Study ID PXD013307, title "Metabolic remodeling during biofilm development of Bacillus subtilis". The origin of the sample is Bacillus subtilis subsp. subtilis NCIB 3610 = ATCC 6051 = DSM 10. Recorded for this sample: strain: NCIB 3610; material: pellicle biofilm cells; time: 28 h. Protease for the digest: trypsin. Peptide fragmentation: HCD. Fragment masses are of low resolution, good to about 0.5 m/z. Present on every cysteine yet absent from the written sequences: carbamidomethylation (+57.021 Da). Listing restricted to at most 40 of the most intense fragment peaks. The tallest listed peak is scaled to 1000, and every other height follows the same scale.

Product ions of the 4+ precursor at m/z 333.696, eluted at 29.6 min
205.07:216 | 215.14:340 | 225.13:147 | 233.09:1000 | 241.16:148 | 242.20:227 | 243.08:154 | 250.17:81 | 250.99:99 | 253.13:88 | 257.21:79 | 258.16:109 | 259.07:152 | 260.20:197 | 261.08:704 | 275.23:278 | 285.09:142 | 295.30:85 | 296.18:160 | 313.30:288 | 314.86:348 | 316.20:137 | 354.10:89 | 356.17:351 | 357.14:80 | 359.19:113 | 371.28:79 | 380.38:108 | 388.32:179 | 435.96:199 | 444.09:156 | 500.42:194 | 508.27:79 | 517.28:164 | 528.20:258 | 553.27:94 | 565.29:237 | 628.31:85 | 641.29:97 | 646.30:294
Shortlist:
- KIAMEIEELKK, probability 99%
Mods: none; Formula: C59H106N14O18S; Theoretical neutral mass: 1330.7530 Da; Explained intensity: 31%; Bond coverage: 7 of 10; From protein: Septum site-determining protein DivIVA (divIVA, P71021); Protein positions: 113-123; Protein's organism: Bacillus subtilis; Residues whose order the peaks leave open: K1-I2, M4-E5
Interpreted peaks: 275.23 y2 | 388.32 y3 | 517.28 y4 | 646.30 y5 | 380.38 y6(2+) | 242.20 b2 | 313.30 b3 | 257.21 y2-18 | 258.16 y2-17 | 314.86 y5-18(2+) | 225.13 b2-17 | 295.30 b3-18 | 296.18 b3-17